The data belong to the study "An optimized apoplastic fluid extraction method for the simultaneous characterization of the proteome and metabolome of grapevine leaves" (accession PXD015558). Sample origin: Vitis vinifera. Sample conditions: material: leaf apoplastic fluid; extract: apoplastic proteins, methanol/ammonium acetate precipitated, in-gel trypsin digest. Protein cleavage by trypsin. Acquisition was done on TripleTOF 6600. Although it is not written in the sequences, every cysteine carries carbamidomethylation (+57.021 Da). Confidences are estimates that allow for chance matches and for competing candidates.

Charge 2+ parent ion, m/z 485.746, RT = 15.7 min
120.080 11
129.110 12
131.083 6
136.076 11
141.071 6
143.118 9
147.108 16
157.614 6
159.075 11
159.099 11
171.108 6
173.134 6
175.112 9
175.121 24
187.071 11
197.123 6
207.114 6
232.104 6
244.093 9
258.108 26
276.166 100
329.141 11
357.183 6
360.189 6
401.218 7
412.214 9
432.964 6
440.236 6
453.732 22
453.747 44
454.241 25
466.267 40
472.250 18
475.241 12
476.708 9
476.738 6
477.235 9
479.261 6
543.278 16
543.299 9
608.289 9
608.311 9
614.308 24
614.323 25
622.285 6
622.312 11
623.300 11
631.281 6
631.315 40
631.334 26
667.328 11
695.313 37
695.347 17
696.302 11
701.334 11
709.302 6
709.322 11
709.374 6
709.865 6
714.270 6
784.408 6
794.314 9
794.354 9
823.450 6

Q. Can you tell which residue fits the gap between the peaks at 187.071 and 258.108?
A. A residue mass of 71.037, that of alanine (A), matches the observed gap of 71.037.

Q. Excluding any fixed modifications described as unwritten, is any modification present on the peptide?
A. Nope.

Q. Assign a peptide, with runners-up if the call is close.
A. {"GEAVAAAPER": "90%"}

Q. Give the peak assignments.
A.
175.121 y1
401.218 y3
472.250 y4
543.278 y5
614.323 y6
784.408 y8
187.071 b2
258.108 b3
357.183 b4
667.328 b8
454.241 y4-H2O
159.075 a2
476.738 precursor-H2O²⁺
477.235 precursor-NH3²⁺
129.110 Imm-R